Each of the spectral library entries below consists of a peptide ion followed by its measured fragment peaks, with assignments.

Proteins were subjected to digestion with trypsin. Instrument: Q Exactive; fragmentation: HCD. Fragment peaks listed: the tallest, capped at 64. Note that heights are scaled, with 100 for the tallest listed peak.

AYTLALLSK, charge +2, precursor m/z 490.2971
> 86.097 100 imm. L/I
> 207.114 74 a2
> 136.076 63 imm. Y
> 745.484 42 y7
> 531.353 27 y5
> 129.103 25 y1-H2O
> 72.082 24
> 70.066 22
> 235.109 21 b2
> 644.437 19 y6
> 147.113 19 y1
> 120.081 19
> 84.082 18 imm. K-NH3
> 403.137 17
> 607.348 16
> 84.045 16
> 445.773 13 y8-H2O++
> 481.292 12 prec-H2O++
> 234.146 11 y2
> 187.145 11 int. TL-CO
> 347.230 10 y3
> 159.092 9
> 460.315 9 y4
> 102.056 9
> 74.061 9 imm. T
> 215.140 9 int. TL
> 130.087 9 y1-NH3
> 399.262 9 int. TLAL
> 720.434 9
> 336.157 8 b3
> 110.072 8
> 173.129 8 int. LS-CO
> 536.309 7
> 241.083 7
> 213.088 7
> 286.178 7 int. TLA
> 175.120 7
> 178.054 7
> 413.757 7
> 201.124 6 int. LS
> 130.066 6
> 354.167 6
> 407.267 6
> 185.129 5 int. LA
> 201.088 5
> 318.146 5 b3-H2O
> 87.056 5
> 755.470 5
> 101.072 5
> 231.098 5
> 260.198 5
> 348.157 5
> 197.129 5 int. TL-H2O
> 265.120 4 int. YT
> 97.481 4
> 274.120 4
> 143.119 4
> 118.087 4
> 88.040 4
> 157.134 4 int. LA-CO
> 364.241 4 y7-H2O++
> 216.135 4 y2-H2O
> 195.077 4
> 304.163 3
ID confidence: secure, 99%

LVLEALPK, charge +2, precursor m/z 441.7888
> 86.097 100 imm. L/I
> 229.156 61
> 185.166 56 a2
> 72.082 35 imm. V
> 244.167 29 y2
> 120.081 27
> 670.416 24 y6
> 213.161 23 b2
> 70.066 23 imm. P
> 129.103 20 y1-H2O
> 84.082 16 imm. K-NH3
> 314.172 11 int. LEA
> 110.072 8
> 175.120 8
> 84.046 7 imm. E-H2O
> 74.061 7
> 530.305 6
> 136.076 6
> 102.056 6 imm. E
> 97.481 6
> 428.289 6 y4
> 88.040 5
> 178.054 5
> 529.802 5
> 130.087 5 y1-NH3
> 147.113 5 y1
> 243.135 5 int. LE
> 173.129 4
> 101.072 4
> 199.181 4
> 557.330 4 y5
> 187.145 3
> 215.140 3 int. LE-CO
> 235.108 3
> 65.225 3
> 159.092 3
> 399.261 3
> 192.139 3
> 229.167 3
> 331.220 3
> 86.095 3
> 422.736 3
> 166.087 3
> 197.130 3
> 130.066 3
> 87.056 3
> 201.124 3
> 234.125 2
> 116.071 2
> 502.298 2
> 769.484 2 y7
> 211.145 2 int. LP
> 357.251 2 y3
> 157.134 2
> 226.156 2 y2-H2O
> 208.117 2
> 195.077 2
> 227.176 2
> 143.082 2
> 427.257 2 int. LEAL
> 183.150 2 int. LP-CO
> 249.172 2
> 183.114 2
> 251.069 2
ID confidence: probable, 95%